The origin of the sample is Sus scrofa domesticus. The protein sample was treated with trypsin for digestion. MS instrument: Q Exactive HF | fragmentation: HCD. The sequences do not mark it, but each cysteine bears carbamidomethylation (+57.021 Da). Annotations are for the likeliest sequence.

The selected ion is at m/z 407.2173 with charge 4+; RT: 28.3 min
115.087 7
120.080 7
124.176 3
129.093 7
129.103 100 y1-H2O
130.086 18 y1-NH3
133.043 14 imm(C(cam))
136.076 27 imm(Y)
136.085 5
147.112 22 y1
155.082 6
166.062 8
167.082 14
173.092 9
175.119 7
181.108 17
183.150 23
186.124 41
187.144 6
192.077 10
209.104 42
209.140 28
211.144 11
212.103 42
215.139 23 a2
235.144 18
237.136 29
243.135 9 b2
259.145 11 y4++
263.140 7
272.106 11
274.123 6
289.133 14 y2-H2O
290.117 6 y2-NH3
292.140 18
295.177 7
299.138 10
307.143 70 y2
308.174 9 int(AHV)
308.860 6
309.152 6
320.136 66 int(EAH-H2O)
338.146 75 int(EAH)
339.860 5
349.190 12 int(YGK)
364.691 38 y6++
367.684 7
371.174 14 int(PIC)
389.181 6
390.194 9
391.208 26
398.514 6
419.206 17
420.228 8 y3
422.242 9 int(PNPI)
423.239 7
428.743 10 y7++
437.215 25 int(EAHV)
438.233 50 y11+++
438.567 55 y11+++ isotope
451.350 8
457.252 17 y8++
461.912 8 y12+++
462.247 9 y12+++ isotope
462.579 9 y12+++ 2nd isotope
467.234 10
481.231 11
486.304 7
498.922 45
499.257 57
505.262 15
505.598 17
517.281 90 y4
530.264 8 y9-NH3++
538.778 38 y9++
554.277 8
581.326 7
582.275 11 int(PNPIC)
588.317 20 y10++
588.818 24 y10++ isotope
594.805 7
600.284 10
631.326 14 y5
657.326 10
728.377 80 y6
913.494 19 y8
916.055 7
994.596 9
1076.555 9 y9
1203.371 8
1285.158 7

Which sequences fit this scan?
* IEAHVYGKPNPICK, firm

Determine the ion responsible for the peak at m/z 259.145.
The signal at m/z 259.145 is annotated y4++: the last 4 residues (PICK), charge 2+.

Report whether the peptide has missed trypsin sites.
The peptide contains none.